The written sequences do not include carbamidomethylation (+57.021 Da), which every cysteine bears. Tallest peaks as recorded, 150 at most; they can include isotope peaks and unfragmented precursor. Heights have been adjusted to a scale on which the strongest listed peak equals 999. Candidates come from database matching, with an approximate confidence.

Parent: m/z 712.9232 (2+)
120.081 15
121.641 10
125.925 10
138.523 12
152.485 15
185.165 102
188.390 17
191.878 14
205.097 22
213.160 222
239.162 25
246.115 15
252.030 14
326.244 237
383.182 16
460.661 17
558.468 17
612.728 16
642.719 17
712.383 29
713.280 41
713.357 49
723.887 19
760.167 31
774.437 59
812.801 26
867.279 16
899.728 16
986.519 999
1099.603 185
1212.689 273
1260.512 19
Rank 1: IVILPDYLEIAR(+10)
How sure: high, 90%
Mods: a heavy SILAC label on R12
Calculated monoisotopic mass: 1423.8314 Da
Error: +0.3 ppm
Bonds covered: 4 of 11
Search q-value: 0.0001
Organism: Homo sapiens
Stretches of unproven order: I1-V2, P5-D6, Y7-R12
Labelled peaks:
a(2) 185.17
b(2) 213.16
b(3) 326.24
y(6) 774.44
y(8) 986.52
y(9) 1099.60
y(10) 1212.69

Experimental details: Species sampled: Homo sapiens. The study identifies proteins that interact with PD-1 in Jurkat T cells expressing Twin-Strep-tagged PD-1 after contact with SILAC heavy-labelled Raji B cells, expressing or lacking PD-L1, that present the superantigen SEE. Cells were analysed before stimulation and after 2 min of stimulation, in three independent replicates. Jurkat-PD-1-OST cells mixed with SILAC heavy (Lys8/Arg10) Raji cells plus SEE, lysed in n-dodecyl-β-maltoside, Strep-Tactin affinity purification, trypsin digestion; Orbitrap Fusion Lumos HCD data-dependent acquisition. The sample: strain: Jurkat T cells with heavy-labelled Raji B cells; material: PD-1-OST affinity-purified complexes from cell lysate; extract: Strep-Tactin affinity purification. Digest: trypsin. For these measurements the instrument was Orbitrap Fusion Lumos. The peak lists were processed by MaxQuant, which moves fragments of known charge to their 1+ m/z.